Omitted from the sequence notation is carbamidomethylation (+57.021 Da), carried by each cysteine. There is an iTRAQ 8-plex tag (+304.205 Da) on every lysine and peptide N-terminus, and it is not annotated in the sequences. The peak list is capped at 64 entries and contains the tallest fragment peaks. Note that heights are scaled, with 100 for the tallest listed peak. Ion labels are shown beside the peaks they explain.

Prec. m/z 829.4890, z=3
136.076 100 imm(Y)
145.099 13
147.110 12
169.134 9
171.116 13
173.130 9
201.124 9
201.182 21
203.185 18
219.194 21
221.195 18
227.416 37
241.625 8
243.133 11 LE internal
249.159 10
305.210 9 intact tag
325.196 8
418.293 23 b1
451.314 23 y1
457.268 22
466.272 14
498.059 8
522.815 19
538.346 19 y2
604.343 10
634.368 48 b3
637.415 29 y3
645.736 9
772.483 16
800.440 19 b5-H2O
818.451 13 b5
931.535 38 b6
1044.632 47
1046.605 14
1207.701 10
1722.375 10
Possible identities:
1) LTDPSLLYLEVSTLVSK | 99%
PTMs: only the fixed ones; Elemental formula: C100[13C]14H192N24[15N]2O34; Matched intensity: 46%; Backbone bonds with an ion: 7 of 16; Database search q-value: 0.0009

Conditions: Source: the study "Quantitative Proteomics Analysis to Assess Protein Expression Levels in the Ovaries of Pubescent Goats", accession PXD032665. Sample: Capra hircus. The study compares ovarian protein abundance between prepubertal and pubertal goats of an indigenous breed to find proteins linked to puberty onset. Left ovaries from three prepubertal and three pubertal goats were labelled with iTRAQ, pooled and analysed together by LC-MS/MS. Sample conditions: strain: Anhui white goat; material: ovary; itraq mix: prepubertal and pubertal ovaries. Digested with trypsin. Acquisition instrument: Q Exactive HF.